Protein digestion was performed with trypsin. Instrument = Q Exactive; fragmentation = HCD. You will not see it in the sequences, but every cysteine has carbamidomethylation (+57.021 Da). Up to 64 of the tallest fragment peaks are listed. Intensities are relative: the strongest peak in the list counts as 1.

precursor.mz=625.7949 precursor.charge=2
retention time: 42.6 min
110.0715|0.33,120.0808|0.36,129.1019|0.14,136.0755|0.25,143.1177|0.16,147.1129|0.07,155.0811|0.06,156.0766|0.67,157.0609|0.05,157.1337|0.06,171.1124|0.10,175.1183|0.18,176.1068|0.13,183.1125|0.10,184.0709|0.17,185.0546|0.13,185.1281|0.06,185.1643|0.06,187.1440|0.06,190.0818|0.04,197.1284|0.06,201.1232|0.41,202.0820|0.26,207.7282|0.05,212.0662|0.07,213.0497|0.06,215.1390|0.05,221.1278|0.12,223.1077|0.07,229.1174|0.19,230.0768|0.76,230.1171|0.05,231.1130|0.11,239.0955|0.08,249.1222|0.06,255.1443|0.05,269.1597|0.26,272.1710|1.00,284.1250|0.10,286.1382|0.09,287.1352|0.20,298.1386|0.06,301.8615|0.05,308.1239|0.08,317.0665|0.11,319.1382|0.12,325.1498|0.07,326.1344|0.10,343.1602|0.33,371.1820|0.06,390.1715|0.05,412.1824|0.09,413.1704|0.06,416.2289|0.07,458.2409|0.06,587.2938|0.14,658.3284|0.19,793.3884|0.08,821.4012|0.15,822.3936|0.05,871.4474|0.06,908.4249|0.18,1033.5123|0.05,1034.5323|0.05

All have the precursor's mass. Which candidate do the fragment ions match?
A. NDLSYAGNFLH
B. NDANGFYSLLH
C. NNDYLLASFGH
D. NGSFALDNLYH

Answer: A (NDLSYAGNFLH).

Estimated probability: 99%
Assignments: 110.07 Imm-H, 120.08 Imm-F, 136.08 Imm-Y, 156.08 y1, 183.11 LS-H2O internal, 201.12 LS internal, 202.08 a2, 212.07 b2-H2O, 213.05 b2-NH3, 229.12 DL internal, 230.08 b2, 269.16 y2, 319.14 GNF internal, 325.15 b3-H2O, 326.13 b3-NH3, 343.16 b3, 412.18 b4-H2O, 413.17 b4-NH3, 416.23 y3, 587.29 y5, 658.33 y6, 821.40 y7, 908.42 y8